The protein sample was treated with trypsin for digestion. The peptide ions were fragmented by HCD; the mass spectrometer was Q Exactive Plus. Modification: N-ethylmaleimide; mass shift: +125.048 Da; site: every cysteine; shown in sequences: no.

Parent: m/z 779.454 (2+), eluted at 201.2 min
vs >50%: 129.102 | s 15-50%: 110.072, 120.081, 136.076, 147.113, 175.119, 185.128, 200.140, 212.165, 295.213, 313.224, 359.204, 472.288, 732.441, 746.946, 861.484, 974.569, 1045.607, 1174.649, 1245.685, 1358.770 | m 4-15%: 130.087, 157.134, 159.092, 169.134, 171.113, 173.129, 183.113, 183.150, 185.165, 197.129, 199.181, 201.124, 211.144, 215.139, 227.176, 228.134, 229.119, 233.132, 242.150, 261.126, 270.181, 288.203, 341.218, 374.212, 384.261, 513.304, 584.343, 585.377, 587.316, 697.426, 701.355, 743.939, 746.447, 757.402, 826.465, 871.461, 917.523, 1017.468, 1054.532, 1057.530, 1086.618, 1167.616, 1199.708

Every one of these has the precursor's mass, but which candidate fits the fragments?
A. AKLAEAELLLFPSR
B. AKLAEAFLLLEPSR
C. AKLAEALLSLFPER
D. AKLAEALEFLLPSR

Answer: D (AKLAEALEFLLPSR).

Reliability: very high, 99%
Peak annotations:
m/z 175.119: y1
m/z 359.204: y3
m/z 472.288: y4
m/z 585.377: y5
m/z 732.441: y6
m/z 861.484: y7
m/z 974.569: y8
m/z 1045.607: y9
m/z 1174.649: y10
m/z 1245.685: y11
m/z 1358.770: y12
m/z 743.939: y13^2
m/z 200.140: b2
m/z 313.224: b3
m/z 384.261: b4
m/z 513.304: b5
m/z 584.343: b6
m/z 697.426: b7
m/z 826.465: b8
m/z 1086.618: b10
m/z 1199.708: b11
m/z 183.113: b2-NH3
m/z 295.213: b3-H2O
m/z 157.134: int LA-CO
m/z 183.150: int LP-CO
m/z 185.128: int LA
m/z 199.181: int LL-CO
m/z 211.144: int LP
m/z 227.176: int LL
m/z 120.081: imm F